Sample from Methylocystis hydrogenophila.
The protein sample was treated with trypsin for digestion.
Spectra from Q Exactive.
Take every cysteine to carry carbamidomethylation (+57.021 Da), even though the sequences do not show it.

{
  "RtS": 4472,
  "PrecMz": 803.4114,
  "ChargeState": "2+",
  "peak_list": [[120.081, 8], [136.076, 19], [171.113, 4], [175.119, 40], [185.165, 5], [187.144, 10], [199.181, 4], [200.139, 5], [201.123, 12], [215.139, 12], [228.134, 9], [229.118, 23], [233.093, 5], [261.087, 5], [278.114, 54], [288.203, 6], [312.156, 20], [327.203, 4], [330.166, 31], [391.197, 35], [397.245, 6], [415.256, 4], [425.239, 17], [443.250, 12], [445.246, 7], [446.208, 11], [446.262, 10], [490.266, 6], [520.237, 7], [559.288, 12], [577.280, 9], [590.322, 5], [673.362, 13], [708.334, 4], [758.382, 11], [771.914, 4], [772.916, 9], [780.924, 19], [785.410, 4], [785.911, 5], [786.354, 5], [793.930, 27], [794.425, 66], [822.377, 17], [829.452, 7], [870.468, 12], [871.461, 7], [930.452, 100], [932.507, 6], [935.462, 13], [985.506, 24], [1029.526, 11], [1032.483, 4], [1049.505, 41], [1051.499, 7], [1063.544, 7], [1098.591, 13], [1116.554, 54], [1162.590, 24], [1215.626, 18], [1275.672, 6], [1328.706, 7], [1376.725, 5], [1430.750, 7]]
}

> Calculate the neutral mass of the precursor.
Take the m/z, subtract 1.00728, multiply what remains by 2, and you get 1604.808 Da.

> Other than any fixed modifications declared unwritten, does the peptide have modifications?
Nope.

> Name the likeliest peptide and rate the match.
YNLVSVPVVDESER
Match confidence: confident

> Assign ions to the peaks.
136.076 [Y immonium]; 175.119 [y1]; 261.087 [b2-NH3]; 278.114 [b2]; 327.203 [NLV internal]; 391.197 [b3]; 490.266 [b4]; 520.237 [y4]; 559.288 [b5-H2O]; 930.452 [y8]; 1029.526 [y9]; 1116.554 [y10]; 1215.626 [b11]; 1328.706 [y12]

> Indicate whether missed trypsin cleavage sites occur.
Zero.